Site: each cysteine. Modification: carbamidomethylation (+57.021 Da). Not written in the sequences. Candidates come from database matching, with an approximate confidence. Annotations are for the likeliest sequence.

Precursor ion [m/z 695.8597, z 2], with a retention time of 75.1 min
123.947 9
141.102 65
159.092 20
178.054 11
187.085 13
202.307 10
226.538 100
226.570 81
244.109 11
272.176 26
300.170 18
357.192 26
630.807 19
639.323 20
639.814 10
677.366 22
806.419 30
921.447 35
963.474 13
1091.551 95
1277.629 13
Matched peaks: 1091.55 [y_9], 921.45 [y_7], 806.42 [y_6], 357.19 [b_3], 272.18 [a_2], 677.37 [y_5], 159.09 [Imm-W], 639.32 [y_10²⁺], 630.81 [y_10-NH3²⁺], 300.17 [b_2], 1277.63 [y_10], 244.11 [int WG]
Call: IWGIDEWSTRK
Probability: 99%
Mods: none; Molecular formula: C64H95N17O18; Mass error: +0.5 ppm; Backbone bonds with an ion: 6 of 10; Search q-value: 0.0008; Measured neutral mass: 1389.705 Da; Cleavage: one end was not made by the enzyme; Residues the ladder does not order: W7-K11

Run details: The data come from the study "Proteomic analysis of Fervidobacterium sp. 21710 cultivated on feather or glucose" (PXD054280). The sample: organism: Fervidobacterium sp; strain: DSM 21710; genome: CP126500. Digestion enzyme: trypsin. These spectra were measured on Orbitrap Exploris 480.